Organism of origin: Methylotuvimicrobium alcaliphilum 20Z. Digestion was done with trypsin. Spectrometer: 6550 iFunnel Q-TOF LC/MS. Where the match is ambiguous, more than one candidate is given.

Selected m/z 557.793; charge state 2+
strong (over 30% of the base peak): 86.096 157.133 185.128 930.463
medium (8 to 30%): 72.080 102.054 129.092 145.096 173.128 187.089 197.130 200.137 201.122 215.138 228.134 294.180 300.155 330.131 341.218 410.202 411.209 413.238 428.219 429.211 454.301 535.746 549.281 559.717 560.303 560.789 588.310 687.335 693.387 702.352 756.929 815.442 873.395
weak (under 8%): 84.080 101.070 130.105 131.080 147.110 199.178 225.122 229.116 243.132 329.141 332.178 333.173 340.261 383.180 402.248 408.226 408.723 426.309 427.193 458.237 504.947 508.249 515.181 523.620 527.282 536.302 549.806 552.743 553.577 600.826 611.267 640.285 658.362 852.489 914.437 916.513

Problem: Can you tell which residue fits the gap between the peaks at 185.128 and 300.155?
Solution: Observed 115.027, residue mass 115.027, matched to aspartate (D).

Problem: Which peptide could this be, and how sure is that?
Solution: {"AIDLNGEINR": "99%"}

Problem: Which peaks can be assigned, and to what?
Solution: y3 402.25, y5 588.31, y6 702.35, y7 815.44, y7^2 408.23, y8 930.46, b2 185.13, b3 300.16, b4 413.24, b5 527.28, a2 157.13, precursor-17^2 549.28, imm L/I 86.10, imm E 102.05

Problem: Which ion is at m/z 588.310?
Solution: Identity of m/z 588.310: y5 - the last 5 residues (GEINR), charge 1+.